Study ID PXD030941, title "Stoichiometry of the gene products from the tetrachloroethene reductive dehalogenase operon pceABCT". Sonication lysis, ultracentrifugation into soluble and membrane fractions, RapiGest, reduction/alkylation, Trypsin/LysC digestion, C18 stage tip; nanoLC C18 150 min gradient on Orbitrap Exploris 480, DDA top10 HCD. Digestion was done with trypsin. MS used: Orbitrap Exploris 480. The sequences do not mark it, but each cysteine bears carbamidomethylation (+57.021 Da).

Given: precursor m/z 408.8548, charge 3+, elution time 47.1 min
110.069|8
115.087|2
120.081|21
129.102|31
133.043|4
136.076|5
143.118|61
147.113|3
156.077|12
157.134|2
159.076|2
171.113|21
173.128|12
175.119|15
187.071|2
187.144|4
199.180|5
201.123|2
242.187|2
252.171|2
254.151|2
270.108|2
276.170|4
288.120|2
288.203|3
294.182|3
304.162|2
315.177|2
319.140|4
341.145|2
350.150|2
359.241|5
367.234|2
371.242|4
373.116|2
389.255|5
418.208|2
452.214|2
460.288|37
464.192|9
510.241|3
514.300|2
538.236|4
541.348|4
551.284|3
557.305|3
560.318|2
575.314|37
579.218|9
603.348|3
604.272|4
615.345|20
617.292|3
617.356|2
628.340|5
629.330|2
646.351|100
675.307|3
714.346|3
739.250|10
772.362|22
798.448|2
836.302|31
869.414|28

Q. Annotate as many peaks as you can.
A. 120.081 (immonium F) | 133.043 (immonium C(cam)) | 175.119 (y1+) | 276.170 (b2+) | 304.162 (y2+) | 371.242 (b3-H2O+) | 389.255 (b3+) | 464.192 (y3+) | 579.218 (y4+) | 739.250 (y5+) | 836.302 (y6+)

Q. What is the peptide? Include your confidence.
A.
- FKLPCDCER (near certain)

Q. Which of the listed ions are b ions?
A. b2 and b3.

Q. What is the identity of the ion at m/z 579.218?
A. At m/z 579.218 the ion is y4+, which denotes the last 4 residues (DCER), charge 1+.